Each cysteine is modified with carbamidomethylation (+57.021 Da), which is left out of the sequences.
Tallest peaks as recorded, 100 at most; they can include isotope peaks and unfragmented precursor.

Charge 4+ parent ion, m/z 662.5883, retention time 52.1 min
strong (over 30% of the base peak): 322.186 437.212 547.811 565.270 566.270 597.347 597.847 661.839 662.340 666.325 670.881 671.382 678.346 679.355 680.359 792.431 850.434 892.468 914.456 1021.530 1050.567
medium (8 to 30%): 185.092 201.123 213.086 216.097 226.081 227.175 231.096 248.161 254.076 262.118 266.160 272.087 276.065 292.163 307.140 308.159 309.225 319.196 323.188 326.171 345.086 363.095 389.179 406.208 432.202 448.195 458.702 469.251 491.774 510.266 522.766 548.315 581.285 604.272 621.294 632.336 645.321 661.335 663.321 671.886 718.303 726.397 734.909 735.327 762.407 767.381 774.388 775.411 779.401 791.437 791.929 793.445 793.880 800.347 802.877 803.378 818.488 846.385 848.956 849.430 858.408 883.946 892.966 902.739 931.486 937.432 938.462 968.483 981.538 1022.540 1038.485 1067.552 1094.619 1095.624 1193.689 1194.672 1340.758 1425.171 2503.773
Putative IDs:
1) KYNSQNQSNNQFVLYRITEATK picked at isotope +1 (high)
Matched intensity: 32%
Source protein: Kininogen-1 (KNG1, P01042)
Position in protein: 43-64
Stretches of unproven order: K1-Y2, S4-Q5, N6-Q7, Y15-E19, T21-K22
What each peak is:
  248.161 y2 +TK
  319.196 y3 +A
  981.538 y8
  1094.619 y9 +L
  547.811 y9^2
  1193.689 y10 +V
  597.347 y10^2
  1340.758 y11 +F
  670.881 y11^2
  734.909 y12^2 +Q
  848.956 y14^2 +NN
  892.468 y15^2 +S
  292.163 b2 +KY
  406.208 b3 +N
  621.294 b5 +SQ
  432.202 b7^2 +NQ
  726.397 y12-NH3^2
  883.946 y15-NH3^2
  389.179 b3-NH3
  604.272 b5-NH3
  718.303 b6-NH3
  846.385 b7-NH3
  662.340 precursor^4
  548.315 y9^2 isotope
  597.847 y10^2 isotope
  671.382 y11^2 isotope
  671.886 y11^2 2nd isotope
  892.966 y15^2 isotope
  1095.624 y9 isotope

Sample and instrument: The sample derives from Homo sapiens. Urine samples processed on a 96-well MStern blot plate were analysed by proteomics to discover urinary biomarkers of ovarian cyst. Experimental condition: material: urine; method: MStern blot, Q Exactive, 75 min gradient, DDA. Digest: trypsin. Fragmentation used: HCD.